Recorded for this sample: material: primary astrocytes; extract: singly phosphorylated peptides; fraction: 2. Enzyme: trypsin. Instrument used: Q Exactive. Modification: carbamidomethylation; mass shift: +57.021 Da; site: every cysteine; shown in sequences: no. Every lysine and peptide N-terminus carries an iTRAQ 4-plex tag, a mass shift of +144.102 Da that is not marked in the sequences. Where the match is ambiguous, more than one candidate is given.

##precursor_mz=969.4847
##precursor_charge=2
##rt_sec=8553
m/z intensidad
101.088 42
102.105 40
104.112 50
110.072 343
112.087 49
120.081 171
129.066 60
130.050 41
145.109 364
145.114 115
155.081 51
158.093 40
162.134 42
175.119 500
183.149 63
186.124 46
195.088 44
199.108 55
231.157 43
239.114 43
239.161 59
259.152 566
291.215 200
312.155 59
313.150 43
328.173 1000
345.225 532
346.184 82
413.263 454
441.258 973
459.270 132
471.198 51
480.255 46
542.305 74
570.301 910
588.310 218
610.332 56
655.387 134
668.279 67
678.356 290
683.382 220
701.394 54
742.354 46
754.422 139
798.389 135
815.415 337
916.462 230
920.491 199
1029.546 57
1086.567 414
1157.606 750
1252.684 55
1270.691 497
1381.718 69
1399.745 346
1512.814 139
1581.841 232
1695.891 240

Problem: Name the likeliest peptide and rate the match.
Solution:
1. NS(ph)IEIAGLTHGFEGLR [99%]

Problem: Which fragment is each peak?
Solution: 110.072 -> immonium H, 112.087 -> immonium R-NH3, 120.081 -> immonium F, 129.066 -> internal-AG, 145.109 -> tag ion, 158.093 -> y1-NH3, 175.119 -> y1, 195.088 -> internal-HG, 231.157 -> a1, 239.114 -> internal-TH, 259.152 -> b1, 328.173 -> b2-H3PO4, 345.225 -> y3, 441.258 -> b3-H3PO4, 471.198 -> internal-HGFE, 570.301 -> b4-H3PO4, 610.332 -> b11-H3PO4²⁺, 668.279 -> b4, 678.356 -> y6, 683.382 -> b5-H3PO4, 754.422 -> b6-H3PO4, 798.389 -> y7-NH3, 815.415 -> y7, 916.462 -> y8, 920.491 -> precursor-H3PO4²⁺, 1029.546 -> y9, 1086.567 -> y10, 1157.606 -> y11, 1252.684 -> y12-H2O, 1270.691 -> y12, 1381.718 -> y13-H2O, 1512.814 -> y14, 1581.841 -> y15-H3PO4

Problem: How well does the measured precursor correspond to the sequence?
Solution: A theoretical m/z of 969.4838 puts the error at +1.0 ppm.

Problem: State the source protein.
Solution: Tyrosine-protein phosphatase non-receptor type 21 (Ptpn21, Q62136), residues 636 to 651.

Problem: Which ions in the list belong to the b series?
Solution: b1 and b4.

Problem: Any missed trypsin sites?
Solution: None.